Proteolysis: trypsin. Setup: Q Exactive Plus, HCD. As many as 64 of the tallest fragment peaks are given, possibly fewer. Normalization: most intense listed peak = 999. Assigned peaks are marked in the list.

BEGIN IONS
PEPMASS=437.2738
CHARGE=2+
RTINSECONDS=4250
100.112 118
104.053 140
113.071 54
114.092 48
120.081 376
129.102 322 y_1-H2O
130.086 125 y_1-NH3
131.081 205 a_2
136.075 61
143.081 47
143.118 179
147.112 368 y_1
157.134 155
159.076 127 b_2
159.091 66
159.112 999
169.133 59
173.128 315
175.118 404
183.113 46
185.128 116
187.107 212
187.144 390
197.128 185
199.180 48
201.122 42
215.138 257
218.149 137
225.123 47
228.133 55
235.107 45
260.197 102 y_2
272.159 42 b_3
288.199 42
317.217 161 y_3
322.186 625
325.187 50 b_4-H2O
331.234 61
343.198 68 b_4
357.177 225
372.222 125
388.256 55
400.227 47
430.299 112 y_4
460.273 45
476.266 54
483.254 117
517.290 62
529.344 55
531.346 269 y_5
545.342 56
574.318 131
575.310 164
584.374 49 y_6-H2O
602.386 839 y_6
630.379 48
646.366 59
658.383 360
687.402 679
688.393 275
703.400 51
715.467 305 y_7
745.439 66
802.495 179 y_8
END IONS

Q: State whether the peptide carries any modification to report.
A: No.

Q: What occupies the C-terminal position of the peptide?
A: Lysine (K)

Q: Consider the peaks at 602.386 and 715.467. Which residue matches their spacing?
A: The residue matching the gap of 113.081 is leucine or isoleucine (L/I), residue mass 113.084.

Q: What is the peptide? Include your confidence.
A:
1. ASIATLGIK (99%)

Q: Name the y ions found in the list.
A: y1, y2, y3, y4, y5, y6, y7 and y8.